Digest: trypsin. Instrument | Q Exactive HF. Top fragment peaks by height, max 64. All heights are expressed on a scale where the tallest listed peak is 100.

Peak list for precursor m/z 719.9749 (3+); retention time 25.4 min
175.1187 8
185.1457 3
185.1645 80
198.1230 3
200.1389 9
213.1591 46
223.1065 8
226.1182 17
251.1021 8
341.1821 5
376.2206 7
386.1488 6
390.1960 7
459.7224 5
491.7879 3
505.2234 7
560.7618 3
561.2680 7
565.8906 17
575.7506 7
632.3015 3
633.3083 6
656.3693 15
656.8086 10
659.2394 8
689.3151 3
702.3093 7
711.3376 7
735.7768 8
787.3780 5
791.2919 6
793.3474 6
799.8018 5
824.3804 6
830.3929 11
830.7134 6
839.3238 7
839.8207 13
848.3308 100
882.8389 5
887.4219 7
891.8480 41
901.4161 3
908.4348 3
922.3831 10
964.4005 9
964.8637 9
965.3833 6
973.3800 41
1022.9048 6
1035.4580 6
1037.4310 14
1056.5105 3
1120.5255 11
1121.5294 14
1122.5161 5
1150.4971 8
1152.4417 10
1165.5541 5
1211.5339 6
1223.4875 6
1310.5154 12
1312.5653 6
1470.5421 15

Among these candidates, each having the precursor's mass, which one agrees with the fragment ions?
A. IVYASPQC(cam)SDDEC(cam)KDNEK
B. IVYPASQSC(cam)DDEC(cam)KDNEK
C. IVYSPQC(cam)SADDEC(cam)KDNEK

IVYSPQC(cam)SADDEC(cam)KDNEK (C).

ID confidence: 0.99
Matched peaks: [(390.1960, "y3"), (505.2234, "y4"), (633.3083, "y5"), (793.3474, "y6"), (922.3831, "y7"), (1037.4310, "y8"), (1152.4417, "y9"), (1223.4875, "y10"), (1310.5154, "y11"), (1470.5421, "y12"), (735.7768, "y12^2"), (799.8018, "y13^2"), (848.3308, "y14^2"), (891.8480, "y15^2"), (973.3800, "y16^2"), (1022.9048, "y17^2"), (213.1591, "b2"), (376.2206, "b3"), (791.2919, "y13-NH3^2"), (839.3238, "y14-H2O^2"), (839.8207, "y14-NH3^2"), (882.8389, "y15-H2O^2"), (964.8637, "y16-NH3^2"), (830.3929, "b7-H2O"), (185.1645, "a2"), (198.1230, "internal PQ-CO"), (223.1065, "internal YS-CO"), (226.1182, "internal PQ"), (251.1021, "internal YS"), (386.1488, "internal PQC(cam)"), (659.2394, "internal PQC(cam)SAD")]